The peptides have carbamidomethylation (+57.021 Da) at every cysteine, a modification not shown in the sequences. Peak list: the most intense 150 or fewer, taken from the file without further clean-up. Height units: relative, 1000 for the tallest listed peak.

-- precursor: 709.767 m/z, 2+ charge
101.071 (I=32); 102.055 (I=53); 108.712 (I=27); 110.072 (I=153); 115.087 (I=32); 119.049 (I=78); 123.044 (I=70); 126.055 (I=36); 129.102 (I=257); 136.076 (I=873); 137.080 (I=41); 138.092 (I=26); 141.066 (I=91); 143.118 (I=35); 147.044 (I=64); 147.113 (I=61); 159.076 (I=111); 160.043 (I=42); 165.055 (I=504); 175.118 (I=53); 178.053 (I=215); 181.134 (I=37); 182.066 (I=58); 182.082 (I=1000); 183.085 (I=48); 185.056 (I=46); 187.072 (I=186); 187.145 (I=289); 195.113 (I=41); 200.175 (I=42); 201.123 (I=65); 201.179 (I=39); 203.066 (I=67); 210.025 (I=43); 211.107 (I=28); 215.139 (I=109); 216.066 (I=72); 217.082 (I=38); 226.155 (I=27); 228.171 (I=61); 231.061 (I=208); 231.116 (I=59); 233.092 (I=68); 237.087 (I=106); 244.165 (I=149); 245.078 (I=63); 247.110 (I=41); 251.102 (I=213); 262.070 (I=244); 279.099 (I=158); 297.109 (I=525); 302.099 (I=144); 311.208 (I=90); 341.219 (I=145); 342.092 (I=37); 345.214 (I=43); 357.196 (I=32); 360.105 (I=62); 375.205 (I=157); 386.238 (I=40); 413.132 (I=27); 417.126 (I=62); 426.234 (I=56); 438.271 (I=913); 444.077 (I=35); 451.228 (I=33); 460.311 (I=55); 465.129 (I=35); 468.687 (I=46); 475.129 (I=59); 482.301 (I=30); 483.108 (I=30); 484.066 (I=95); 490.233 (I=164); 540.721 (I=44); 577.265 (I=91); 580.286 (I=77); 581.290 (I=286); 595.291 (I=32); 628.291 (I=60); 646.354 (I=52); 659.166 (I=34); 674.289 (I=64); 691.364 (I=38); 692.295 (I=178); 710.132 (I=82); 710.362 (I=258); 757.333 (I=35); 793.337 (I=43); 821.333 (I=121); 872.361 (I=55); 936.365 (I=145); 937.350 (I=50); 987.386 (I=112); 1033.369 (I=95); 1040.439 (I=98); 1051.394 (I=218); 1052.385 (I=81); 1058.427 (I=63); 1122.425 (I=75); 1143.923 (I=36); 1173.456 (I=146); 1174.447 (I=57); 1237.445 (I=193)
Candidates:
* KVM[Oxidation]DSDEDDADY (prob. 0.99)
Theoretical neutral mass: 1417.5191 Da
Share of listed intensity explained: 44%
Backbone bonds with an ion: 10 of 11
Taxon: Mus musculus
Observed mass: 1417.519 Da
Residues the ladder does not order: K1-V2
Annotated peaks: 102.055 [Imm-E], 136.076 [Imm-Y], 137.080 [Imm-Y 13C], 182.082 [y(1)], 183.085 [y(1) 13C], 200.175 [a(2)], 228.171 [b(2)], 279.099 [y(2)-H2O], 297.109 [y(2)], 302.099 [DDA internal], 311.208 [b(3)-CH4SO], 342.092 [DED-H2O internal], 357.196 [b(3)-H2O], 360.105 [DED internal], 375.205 [b(3)], 417.126 [DDAD internal], 426.234 [b(4)-CH4SO], 465.129 [M[Oxidation]DSD internal], 468.687 [b(8)^2], 475.129 [DEDD internal], 490.233 [b(4)], 577.265 [b(5)], 628.291 [b(6)-CH4SO], 674.289 [b(6)-H2O], 692.295 [b(6)], 757.333 [b(7)-CH4SO], 793.337 [a(7)], 821.333 [b(7)], 872.361 [b(8)-CH4SO], 936.365 [b(8)], 987.386 [b(9)-CH4SO], 1033.369 [b(9)-H2O], 1051.394 [b(9)], 1058.427 [b(10)-CH4SO], 1122.425 [b(10)], 1173.456 [b(11)-CH4SO], 1237.445 [b(11)]

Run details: The sample was obtained from Mus musculus. PDCD5 immunoprecipitation from testis; SDS-PAGE, in-gel reduction, alkylation and trypsin digestion; C18 StageTip cleanup; nano-LC on 25 cm C18 column, 30 min gradient; Q Exactive Plus, HCD, data-dependent acquisition. Recorded for this sample: material: testis; genotype: wild type; extract: PDCD5 immunoprecipitate. Enzyme: trypsin. MS/MS acquired on Q Exactive Plus. Fragments with a clear isotope pattern were recalculated as singly charged ions.